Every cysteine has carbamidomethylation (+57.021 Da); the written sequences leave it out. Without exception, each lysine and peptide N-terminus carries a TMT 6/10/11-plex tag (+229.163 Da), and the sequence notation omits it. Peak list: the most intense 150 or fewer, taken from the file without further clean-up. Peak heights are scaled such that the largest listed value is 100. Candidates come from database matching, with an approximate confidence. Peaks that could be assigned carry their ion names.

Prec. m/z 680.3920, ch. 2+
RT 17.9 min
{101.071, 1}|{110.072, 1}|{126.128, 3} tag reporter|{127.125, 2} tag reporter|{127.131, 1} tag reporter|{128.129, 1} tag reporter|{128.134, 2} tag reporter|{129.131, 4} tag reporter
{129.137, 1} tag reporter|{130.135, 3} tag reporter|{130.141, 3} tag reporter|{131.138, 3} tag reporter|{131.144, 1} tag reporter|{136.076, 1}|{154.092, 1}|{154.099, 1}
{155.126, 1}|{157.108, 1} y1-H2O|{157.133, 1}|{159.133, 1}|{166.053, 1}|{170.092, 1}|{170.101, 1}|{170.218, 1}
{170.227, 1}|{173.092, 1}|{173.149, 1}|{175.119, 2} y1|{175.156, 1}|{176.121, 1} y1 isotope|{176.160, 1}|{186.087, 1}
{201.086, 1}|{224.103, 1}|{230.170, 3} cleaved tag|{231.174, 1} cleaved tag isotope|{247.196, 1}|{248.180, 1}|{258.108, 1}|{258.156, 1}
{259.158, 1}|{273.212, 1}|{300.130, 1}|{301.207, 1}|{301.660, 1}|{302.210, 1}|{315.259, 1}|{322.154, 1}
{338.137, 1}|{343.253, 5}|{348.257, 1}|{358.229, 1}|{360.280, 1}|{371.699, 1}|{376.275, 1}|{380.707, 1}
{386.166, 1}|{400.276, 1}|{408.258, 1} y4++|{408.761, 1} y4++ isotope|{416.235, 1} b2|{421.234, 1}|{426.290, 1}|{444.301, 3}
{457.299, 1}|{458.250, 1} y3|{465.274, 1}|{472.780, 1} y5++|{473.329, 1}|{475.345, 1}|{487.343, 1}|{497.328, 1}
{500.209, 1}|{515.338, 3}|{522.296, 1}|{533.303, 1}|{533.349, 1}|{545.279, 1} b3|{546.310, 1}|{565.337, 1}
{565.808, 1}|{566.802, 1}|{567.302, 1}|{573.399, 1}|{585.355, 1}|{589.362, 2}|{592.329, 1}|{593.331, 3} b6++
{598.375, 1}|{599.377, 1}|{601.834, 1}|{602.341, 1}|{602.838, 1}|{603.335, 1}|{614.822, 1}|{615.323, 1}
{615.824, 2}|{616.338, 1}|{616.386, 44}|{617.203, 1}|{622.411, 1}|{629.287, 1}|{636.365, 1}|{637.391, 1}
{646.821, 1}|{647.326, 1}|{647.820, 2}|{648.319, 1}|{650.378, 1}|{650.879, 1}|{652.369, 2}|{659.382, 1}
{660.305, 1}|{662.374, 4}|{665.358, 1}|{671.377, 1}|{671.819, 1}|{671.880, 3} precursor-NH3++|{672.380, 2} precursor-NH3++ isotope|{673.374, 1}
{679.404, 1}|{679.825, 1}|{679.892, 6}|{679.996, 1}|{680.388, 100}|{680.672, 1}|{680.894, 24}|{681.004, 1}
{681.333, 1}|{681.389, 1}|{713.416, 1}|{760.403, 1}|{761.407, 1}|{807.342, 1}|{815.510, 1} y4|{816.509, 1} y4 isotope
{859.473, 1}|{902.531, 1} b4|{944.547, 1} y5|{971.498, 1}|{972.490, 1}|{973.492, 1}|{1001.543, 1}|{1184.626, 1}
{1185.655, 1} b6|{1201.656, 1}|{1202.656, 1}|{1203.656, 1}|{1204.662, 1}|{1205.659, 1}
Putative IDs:
1. GEEKPWR | 0.85
Explained intensity: 14%; Bonds covered: 4 of 6; Protein match: Glycerol-3-phosphate acyltransferase (plsY, A0A6M4XDK9); Position in protein: 185-191; Measured neutral mass: 1358.769 Da

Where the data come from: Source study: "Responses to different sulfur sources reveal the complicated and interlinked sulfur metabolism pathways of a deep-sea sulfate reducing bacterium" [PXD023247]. Sample source (organism): Oceanidesulfovibrio marinus. Recorded for this sample: run type: fraction series; strain: CS1; material: cells. Proteins were cut into peptides with trypsin. MS instrument: Q Exactive Plus | fragmentation: HCD.